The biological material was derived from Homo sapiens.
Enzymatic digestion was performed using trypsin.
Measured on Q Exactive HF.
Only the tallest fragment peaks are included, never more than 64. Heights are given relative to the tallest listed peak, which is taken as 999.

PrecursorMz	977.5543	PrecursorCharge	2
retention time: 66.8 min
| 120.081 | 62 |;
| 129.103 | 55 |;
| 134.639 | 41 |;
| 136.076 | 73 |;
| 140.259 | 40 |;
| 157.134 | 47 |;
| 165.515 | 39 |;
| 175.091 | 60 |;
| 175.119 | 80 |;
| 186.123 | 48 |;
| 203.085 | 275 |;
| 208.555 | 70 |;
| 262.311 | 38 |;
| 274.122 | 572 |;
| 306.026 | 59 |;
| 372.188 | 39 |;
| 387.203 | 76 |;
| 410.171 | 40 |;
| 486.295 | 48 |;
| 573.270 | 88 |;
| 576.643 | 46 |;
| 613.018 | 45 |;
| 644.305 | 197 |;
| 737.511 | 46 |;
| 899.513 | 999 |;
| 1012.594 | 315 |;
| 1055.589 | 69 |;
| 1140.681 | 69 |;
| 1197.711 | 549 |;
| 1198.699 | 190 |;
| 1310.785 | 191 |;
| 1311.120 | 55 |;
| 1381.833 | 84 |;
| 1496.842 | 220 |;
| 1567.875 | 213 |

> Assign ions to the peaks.
175.091 (a(2)) | 175.119 (y(1)) | 186.123 (internal GK) | 203.085 (b(2)) | 274.122 (b(3)) | 387.203 (b(4)) | 573.270 (b(6)) | 644.305 (b(7)) | 899.513 (y(7)) | 1012.594 (y(8)) | 1055.589 (b(11)) | 1140.681 (y(9)) | 1197.711 (y(10)) | 1310.785 (y(11)) | 1381.833 (y(12)) | 1496.842 (y(13)) | 1567.875 (y(14))

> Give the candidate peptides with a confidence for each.
1. AMAIADALGKIPQTVLWR [99%]

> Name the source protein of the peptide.
UDP-glucuronosyltransferase 1A7 (UGT1A7, Q9HAW7), residues 316 to 333 (not unique: other genes encoding it, 8).

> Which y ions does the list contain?
y1, y7, y8, y9, y10, y11, y12, y13 and y14.

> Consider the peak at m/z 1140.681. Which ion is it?
At m/z 1140.681: y(9), corresponding to the last 9 residues (KIPQTVLWR), charge 1+.